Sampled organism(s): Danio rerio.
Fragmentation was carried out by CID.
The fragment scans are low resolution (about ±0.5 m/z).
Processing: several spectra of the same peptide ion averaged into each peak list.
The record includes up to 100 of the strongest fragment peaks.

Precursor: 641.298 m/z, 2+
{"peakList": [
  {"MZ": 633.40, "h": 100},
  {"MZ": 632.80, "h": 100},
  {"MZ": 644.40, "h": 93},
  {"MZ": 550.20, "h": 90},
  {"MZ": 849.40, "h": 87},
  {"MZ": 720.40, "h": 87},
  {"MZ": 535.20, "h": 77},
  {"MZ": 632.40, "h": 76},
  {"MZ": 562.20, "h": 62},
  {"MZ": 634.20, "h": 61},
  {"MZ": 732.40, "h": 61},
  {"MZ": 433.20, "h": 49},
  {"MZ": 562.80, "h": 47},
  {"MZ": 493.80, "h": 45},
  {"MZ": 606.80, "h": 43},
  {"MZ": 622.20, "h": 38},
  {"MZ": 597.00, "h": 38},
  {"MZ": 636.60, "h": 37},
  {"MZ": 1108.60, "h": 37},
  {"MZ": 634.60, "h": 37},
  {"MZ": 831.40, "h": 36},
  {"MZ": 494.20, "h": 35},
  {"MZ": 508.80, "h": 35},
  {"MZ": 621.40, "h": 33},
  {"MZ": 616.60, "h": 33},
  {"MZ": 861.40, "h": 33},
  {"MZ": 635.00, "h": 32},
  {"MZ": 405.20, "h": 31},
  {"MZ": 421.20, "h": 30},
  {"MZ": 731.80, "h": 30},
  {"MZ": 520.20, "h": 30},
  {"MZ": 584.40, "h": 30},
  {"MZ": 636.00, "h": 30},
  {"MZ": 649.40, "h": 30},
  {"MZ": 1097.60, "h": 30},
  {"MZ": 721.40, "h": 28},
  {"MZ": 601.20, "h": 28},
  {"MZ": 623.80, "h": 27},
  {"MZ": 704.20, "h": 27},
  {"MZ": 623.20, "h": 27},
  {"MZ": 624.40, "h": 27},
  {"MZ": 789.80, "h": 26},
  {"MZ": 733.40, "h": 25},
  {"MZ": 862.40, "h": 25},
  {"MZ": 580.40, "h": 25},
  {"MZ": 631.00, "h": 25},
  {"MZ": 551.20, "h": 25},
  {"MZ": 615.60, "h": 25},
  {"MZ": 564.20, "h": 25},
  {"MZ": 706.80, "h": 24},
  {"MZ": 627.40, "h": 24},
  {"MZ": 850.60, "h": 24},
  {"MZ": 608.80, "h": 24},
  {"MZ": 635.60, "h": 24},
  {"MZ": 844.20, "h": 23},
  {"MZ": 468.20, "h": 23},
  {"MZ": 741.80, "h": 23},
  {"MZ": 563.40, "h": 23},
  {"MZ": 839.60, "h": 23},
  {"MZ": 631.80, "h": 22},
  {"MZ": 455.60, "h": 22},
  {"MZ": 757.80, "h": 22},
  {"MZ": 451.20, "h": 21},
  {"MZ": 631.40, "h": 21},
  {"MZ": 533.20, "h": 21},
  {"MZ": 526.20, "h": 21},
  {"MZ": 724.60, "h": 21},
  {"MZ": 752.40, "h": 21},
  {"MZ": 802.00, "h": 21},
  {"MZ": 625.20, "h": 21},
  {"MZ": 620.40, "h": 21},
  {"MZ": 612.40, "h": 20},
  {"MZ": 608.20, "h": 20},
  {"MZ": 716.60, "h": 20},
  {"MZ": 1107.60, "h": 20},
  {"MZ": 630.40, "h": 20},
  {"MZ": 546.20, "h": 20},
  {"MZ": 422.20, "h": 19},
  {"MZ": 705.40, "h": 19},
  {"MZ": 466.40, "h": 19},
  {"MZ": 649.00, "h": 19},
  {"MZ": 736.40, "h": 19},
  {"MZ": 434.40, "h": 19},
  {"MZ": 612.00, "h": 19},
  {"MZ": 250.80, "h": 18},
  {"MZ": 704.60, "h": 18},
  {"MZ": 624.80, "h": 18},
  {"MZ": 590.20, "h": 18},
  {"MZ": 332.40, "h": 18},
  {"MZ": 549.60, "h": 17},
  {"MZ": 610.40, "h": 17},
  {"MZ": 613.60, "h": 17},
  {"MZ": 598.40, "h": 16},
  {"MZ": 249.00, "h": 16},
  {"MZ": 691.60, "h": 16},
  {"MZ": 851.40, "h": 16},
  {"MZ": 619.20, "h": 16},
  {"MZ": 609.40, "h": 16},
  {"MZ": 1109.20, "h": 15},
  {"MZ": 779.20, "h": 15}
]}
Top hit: Q(-17.03)ALHEAVEMDR
Match probability: 0.99
Modifications: cyclisation to pyroglutamate on Q1
Calculated mass: 1280.5819 Da
Matched intensity: 30%
Bond coverage: 6 of 10
Residues whose order the peaks leave open: Q1-L3, M9-R11
Identified fragments: 421.20 y3 +MDR | 550.20 y4 +E | 649.40 y5 +V | 720.40 y6 +A | 849.40 y7 +E | 493.80 y8 2+ +H | 433.20 b4 | 562.20 b5 +E | 633.40 b6 +A | 732.40 b7 +V | 861.40 b8 +E | 533.20 y4-NH3 | 405.20 a4 | 632.40 precursor-H2O 2+ | 434.40 b4 isotope | 551.20 y4 isotope | 721.40 y6 isotope | 733.40 b7 isotope | 850.60 y7 isotope